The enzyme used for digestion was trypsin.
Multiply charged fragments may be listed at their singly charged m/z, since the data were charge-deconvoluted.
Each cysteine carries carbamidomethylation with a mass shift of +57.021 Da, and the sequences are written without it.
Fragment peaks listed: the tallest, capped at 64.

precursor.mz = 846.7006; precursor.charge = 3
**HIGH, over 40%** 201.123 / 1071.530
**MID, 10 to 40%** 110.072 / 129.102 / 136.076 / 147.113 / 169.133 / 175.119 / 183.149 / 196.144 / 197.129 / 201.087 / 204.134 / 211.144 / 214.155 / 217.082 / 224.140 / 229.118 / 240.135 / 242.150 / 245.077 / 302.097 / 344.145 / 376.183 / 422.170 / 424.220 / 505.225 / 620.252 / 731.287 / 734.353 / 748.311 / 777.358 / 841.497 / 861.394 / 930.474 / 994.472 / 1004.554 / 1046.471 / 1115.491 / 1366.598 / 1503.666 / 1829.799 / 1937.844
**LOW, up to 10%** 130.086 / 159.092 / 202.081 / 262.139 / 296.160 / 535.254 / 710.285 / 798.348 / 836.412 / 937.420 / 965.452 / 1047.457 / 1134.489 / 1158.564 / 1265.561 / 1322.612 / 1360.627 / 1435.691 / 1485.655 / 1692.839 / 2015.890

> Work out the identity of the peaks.
y1 (147.113), y2 (262.139), y3 (422.170), y4 (535.254), y6 (777.358), y10 (1265.561), y11 (1366.598), y12 (1503.666), y16 (1937.844), b2 (229.118), b3 (344.145), y1-18 (129.102), y1-17 (130.086), y12-18 (1485.655), a2 (201.123), internal-DDA (302.097), imm(H) (110.072), imm(Y) (136.076)

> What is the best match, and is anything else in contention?
* DLDDAAAAYEHTCTNLNQLCDK, very high

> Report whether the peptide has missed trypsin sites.
No.